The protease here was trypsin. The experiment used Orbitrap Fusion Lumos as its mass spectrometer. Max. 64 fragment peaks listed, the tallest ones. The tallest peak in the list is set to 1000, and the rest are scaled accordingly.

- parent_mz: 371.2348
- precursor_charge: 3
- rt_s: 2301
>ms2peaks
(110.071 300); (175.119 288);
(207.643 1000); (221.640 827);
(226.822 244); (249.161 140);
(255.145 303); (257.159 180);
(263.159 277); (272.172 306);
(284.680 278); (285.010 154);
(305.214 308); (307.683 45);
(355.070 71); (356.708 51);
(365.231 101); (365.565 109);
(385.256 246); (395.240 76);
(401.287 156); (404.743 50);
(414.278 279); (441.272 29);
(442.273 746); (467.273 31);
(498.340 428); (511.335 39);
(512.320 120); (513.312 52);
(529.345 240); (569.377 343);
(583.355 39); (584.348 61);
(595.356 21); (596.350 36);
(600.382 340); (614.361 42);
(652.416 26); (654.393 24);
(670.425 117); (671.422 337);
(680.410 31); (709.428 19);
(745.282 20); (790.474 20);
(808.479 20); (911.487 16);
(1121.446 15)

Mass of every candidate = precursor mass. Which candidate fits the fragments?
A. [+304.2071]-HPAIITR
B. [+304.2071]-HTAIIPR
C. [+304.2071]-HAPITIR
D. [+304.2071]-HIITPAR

Answer: B
A count of matched b and y ions gives 4 for A, 10 for B, 6 for C and 5 for D.

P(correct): 0.99
Labelled peaks: 175.12 is y1, 272.17 is y2, 385.26 is y3, 498.34 is y4, 569.38 is y5, 670.43 is y6, 442.27 is b1, 221.64 is b1++, 614.36 is b3, 307.68 is b3++, 255.15 is y2-NH3, 652.42 is y6-H2O, 263.16 is b2-H2O++, 596.35 is b3-H2O, 709.43 is b4-H2O, 414.28 is a1, 365.23 is prec-H2O+++, 110.07 is H immonium, 305.21 is tag ion, 365.57 is prec-H2O+++ 13C